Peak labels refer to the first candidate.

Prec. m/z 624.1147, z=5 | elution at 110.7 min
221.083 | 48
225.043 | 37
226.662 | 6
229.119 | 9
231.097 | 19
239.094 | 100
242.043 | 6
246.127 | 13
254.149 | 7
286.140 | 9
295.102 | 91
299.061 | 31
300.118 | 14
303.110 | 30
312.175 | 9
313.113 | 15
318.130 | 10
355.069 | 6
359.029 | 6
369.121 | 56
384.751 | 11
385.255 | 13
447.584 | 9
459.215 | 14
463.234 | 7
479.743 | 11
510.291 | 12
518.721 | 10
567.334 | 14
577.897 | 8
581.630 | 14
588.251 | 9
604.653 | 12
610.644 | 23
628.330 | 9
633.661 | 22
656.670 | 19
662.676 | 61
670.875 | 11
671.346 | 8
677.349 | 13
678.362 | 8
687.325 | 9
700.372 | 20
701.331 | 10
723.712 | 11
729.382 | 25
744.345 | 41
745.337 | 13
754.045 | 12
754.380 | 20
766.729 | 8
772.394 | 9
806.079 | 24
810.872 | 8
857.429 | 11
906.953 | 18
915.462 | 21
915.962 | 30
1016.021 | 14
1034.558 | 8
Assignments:
385.255	y(3) +PLR
670.875	y(12) 2+
447.584	y(12) 3+
581.630	y(16) 3+
915.462	y(17) 2+ +S
610.644	y(17) 3+
677.349	y(19) 3+ +SI
754.045	y(21) 3+ +TE
459.215	b(4)
687.325	b(6) +ID
744.345	b(7) +G
857.429	b(8) +I
479.743	b(9) 2+ +T
906.953	y(17)-NH3 2+
754.380	y(21) 3+ isotope
915.962	y(17) 2+ isotope
Hits:
1) RAAC(+57.02)IDGITESISSAEDATAERAEARPLR 0.90
Formula: C126H214N42O48S | Calculated monoisotopic mass: 3115.5316 Da | Precursor error: +1.8 ppm | Explained intensity: 23% | Observed mass: 3115.537 Da | Order not shown by the fragments: R1-C4, I5-D6, S11-I12, S14-D17, A18-R26, P27-R29

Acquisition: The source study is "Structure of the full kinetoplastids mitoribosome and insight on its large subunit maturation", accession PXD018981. Species listed for the study: Leishmania tarentolae and Trypanosoma cruzi cruzi. enzyme=trypsin. Acquisition instrument: Q Exactive.